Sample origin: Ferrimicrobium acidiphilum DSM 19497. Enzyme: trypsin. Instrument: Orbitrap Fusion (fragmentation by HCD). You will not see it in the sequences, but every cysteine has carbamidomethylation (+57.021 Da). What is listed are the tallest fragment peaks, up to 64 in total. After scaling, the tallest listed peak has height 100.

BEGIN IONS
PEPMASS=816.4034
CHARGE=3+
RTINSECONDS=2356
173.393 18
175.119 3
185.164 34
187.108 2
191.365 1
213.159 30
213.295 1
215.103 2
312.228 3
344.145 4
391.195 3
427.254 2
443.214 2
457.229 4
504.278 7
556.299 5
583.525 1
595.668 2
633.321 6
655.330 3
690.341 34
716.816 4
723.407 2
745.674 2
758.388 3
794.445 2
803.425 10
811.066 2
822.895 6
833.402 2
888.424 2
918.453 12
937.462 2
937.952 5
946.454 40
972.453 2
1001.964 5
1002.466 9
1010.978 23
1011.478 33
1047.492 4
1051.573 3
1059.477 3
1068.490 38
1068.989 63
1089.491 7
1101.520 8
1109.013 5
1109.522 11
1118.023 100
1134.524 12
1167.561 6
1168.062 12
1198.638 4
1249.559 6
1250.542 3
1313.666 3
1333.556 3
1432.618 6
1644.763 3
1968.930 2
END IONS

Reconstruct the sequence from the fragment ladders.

The neutral mass calculated from the precursor m/z 816.4034 and charge 3+ is 2446.188 Da.

y ions read from the C-terminal end; the starting point is water plus a proton (19.018):
y1 175.119: +156.101 = R
y3 391.195: +216.076 = a gap, perhaps D + T, or E + S
y4 504.278: +113.083 = L/I
y5 633.321: +129.043 = E
y6 690.341: +57.020 = G
y7 803.425: +113.084 = L/I
y8 918.453: +115.028 = D
y9 1047.492: +129.039 = E
y10 1134.524: +87.032 = S
y11 1249.559: +115.035 = D
Mass difference, last y ion to MH+: 1197.64 = an unread stretch

Take a proton (1.007) as the start and read the b series from the N-terminus:
b2 213.159: +212.152 = a gap, perhaps L/I + V
b3 312.228: +99.069 = V
b4 427.254: +115.026 = D
b5 556.299: +129.045 = E
b(n) 1051.573: +495.274 = an unread stretch
b(n) 1198.638: +147.065 = F
b(n) 1313.666: +115.028 = D
b(n) 1644.763: +331.097 = an unread stretch

The steps fix [gap 212.152]VDE[gap 495.274]FDSEDLGEL[gap 216.076]R, where a mass stands for residues that they leave open. L is written for L/I.

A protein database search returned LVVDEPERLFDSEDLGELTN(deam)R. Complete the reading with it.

212.152 Da is LV, whose residues add up to 212.152.
495.274 Da is PERL, whose residues add up to 495.281.
216.076 Da is TN(deam), whose residues add up to 216.075.
The whole peptide comes to 2446.186 Da, against 2446.188 measured.

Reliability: 95%
Annotation:
175.119 y1
185.164 a2
187.108 internal-VD-28
213.159 b2
215.103 internal-VD
312.228 b3
344.145 internal-VDE
391.195 y3
427.254 b4
443.214 internal-VVDE
504.278 y4
556.299 b5
633.321 y5
690.341 y6
803.425 y7
822.895 b14^2+
833.402 y14^2+
918.453 y8
937.462 y16-18^2+
937.952 y16-17^2+
946.454 y16^2+
972.453 b17^2+
1001.964 y17-18^2+
1002.466 y17-17^2+
1010.978 y17^2+
1011.478 y17^2+ isotope
1047.492 y9
1051.573 b9
1059.477 y18-18^2+
1068.490 y18^2+
1068.989 y18^2+ isotope
1109.013 y19-18^2+
1109.522 y19-17^2+
1118.023 y19^2+
1134.524 y10
1167.561 y20^2+
1168.062 y20^2+ isotope
1198.638 b10
1249.559 y11
1313.666 b11
1644.763 b14